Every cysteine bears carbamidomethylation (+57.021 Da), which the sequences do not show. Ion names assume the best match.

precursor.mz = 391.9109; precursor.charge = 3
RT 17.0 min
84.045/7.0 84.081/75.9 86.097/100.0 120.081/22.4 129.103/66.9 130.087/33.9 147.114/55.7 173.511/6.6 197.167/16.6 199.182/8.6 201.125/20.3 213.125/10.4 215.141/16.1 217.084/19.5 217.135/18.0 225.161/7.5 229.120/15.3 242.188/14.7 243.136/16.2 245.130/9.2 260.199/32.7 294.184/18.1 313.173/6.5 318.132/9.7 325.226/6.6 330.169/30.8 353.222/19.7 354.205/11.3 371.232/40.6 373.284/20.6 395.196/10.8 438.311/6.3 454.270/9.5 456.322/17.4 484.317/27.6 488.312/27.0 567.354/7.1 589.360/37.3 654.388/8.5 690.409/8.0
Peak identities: 84.045 = immonium E-18; 84.081 = immonium K-17; 86.097 = immonium L/I; 129.103 = y1-18; 130.087 = y1-17; 147.114 = y1; 201.125 = internal-DL-28; 215.141 = internal-IT; 217.084 = internal-TD; 225.161 = b2-17; 229.120 = internal-DL; 242.188 = b2; 243.136 = internal-LE; 260.199 = y2; 318.132 = internal-TTD; 330.169 = internal-TDL; 353.222 = b3-18; 354.205 = b3-17; 371.232 = b3; 373.284 = y3; 456.322 = a4; 484.317 = b4; 488.312 = y4; 567.354 = b5-18; 589.360 = y5; 690.409 = y6
Candidate peptides:
1. KLEITTDLIK, 0.99
PTMs: none
Elemental formula: C53H96N12O17
Precursor mass error: +7.9 ppm
Explained intensity: 82%
Cleavages seen: 8 of 9
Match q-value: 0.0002
Residues whose order the peaks leave open: K1-L2

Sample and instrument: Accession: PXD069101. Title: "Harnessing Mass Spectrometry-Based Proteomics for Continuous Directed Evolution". Sample: Saccharomyces cerevisiae. Sample details: method: nano C18 LC, Orbitrap Fusion DDA, label-free. Digestion: trypsin. MS2 fragmentation method: HCD.